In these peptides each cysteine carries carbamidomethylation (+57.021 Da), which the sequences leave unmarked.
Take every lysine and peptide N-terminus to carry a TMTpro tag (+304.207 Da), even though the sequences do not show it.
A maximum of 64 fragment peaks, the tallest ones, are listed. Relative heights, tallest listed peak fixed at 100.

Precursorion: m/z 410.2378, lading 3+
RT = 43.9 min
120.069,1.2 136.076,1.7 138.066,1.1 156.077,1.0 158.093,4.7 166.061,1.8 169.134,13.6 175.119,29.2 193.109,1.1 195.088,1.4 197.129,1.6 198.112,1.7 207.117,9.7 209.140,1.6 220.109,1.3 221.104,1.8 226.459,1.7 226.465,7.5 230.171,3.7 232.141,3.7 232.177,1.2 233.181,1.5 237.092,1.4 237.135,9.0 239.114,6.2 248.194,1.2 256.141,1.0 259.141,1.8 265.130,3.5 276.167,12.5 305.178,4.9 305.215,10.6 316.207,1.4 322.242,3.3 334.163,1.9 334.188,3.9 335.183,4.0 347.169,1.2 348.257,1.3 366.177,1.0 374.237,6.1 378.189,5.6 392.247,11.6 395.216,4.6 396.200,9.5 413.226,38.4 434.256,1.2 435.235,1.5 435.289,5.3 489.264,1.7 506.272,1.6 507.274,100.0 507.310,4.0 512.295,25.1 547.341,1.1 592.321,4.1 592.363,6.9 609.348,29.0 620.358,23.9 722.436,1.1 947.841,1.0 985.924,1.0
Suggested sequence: SDLPVHTR, 0.99
Mods: only the fixed ones
Calculated monoisotopic mass: 1227.6896 Da
Error: +1.6 ppm
Bond coverage: 7 of 7
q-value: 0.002
Stretches of unproven order: none
Ion assignments:
120.069,1.2[?] 136.076,1.7[?] 138.066,1.1[?] 156.077,1.0[?] 158.093,4.7[y1-NH3] 166.061,1.8[?] 169.134,13.6[int PV-CO] 175.119,29.2[y1] 193.109,1.1[?] 195.088,1.4[?] 197.129,1.6[int PV] 198.112,1.7[y3-H2O^2] 207.117,9.7[y3^2] 209.140,1.6[int VH-CO] 220.109,1.3[?] 221.104,1.8[int HT-H2O] 226.459,1.7[?] 226.465,7.5[?] 230.171,3.7[?] 232.141,3.7[?] 232.177,1.2[?] 233.181,1.5[?] 237.092,1.4[?] 237.135,9.0[int VH] 239.114,6.2[int HT] 248.194,1.2[?] 256.141,1.0[?] 259.141,1.8[y2-NH3] 265.130,3.5[?] 276.167,12.5[y2] 305.178,4.9[y5^2] 305.215,10.6[cleaved tag] 316.207,1.4[?] 322.242,3.3[?] 334.163,1.9[?] 334.188,3.9[int PVH] 335.183,4.0[?] 347.169,1.2[?] 348.257,1.3[?] 366.177,1.0[?] 374.237,6.1[?] 378.189,5.6[?] 392.247,11.6[b1] 395.216,4.6[y3-H2O] 396.200,9.5[y3-NH3] 413.226,38.4[y3] 434.256,1.2[?] 435.235,1.5[int PVHT] 435.289,5.3[?] 489.264,1.7[b2-H2O] 506.272,1.6[?] 507.274,100.0[b2] 507.310,4.0[?] 512.295,25.1[y4] 547.341,1.1[?] 592.321,4.1[y5-NH3] 592.363,6.9[a3] 609.348,29.0[y5] 620.358,23.9[b3] 722.436,1.1[y6] 947.841,1.0[?] 985.924,1.0[?]

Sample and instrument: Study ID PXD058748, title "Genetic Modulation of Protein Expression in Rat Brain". Sample origin: Rattus norvegicus. Experimental condition: material: whole brain. The digest was prepared with trypsin. Instrument: Orbitrap Fusion, HCD.